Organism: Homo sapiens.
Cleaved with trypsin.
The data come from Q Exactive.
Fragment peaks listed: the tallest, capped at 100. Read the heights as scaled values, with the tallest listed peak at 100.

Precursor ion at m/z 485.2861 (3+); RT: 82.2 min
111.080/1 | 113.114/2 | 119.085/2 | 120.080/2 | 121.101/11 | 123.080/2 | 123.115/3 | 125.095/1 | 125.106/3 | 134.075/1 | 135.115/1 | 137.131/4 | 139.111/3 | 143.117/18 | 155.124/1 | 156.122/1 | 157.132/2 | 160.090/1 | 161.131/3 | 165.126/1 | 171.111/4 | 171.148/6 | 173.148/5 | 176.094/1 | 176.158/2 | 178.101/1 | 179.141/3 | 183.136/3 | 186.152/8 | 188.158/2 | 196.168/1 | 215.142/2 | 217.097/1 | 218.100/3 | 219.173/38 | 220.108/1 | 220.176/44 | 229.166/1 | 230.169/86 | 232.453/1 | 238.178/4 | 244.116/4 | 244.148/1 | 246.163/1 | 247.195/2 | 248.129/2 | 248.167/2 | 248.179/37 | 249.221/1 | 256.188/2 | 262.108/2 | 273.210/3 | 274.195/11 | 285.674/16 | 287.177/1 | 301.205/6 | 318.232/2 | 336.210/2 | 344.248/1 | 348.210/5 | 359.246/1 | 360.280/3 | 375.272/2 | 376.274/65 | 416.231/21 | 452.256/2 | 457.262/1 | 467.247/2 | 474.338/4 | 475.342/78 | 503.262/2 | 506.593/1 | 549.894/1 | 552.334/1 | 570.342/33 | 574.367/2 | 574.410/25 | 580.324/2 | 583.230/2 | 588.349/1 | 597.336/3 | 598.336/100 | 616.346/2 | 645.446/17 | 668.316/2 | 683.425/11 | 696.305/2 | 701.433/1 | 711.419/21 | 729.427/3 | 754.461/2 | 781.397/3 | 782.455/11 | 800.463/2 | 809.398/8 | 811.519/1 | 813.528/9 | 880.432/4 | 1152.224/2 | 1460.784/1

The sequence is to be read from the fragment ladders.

The precursor, m/z 485.2861 with charge state 3+, has neutral mass 1452.836 Da.

Stepping through the y ions from the C-terminus, beginning from water plus a proton (19.018):
y1 376.274: +357.256 = K(+229.16)
y2 475.342: +99.068 = V
y3 574.410: +99.068 = V
y4 645.446: +71.036 = A
Step from the final y ion to the whole peptide (MH+): 808.40 = residues not identified by this step

b ladder, read from the N-terminal end, beginning with a proton (1.007):
b1 301.205: +300.198 = A with the terminal +229.16
b2 416.231: +115.026 = D
b3 583.230: +166.999 = S(+79.97)
b5 809.398: +226.168 = possibly L/I + L/I
b6 880.432: +71.034 = A
Interval from the last b ion to the full peptide (MH+ less H2O): 555.40 = residues not identified by this step

Sequence with mass gaps: [TMT6plex]-ADS[Phospho]<gap 226.168>AVVK[TMT6plex].

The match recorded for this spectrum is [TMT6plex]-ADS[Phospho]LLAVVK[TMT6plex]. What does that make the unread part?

LL accounts for the 226.168 gap (calc. 226.168).
The peptide's calculated mass is 1452.836 Da.

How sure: very strong, 99%
Peaks accounted for: [(143.117, "internal AV-CO"), (171.111, "internal AV"), (230.169, "intact tag"), (238.178, "y2++"), (273.210, "a1"), (301.205, "b1"), (359.246, "y1-NH3"), (376.274, "y1"), (416.231, "b2"), (475.342, "y2"), (574.410, "y3"), (583.230, "b3"), (598.336, "b4-H3PO4"), (645.446, "y4"), (711.419, "b5-H3PO4"), (781.397, "a5"), (782.455, "b6-H3PO4"), (809.398, "b5"), (880.432, "b6")]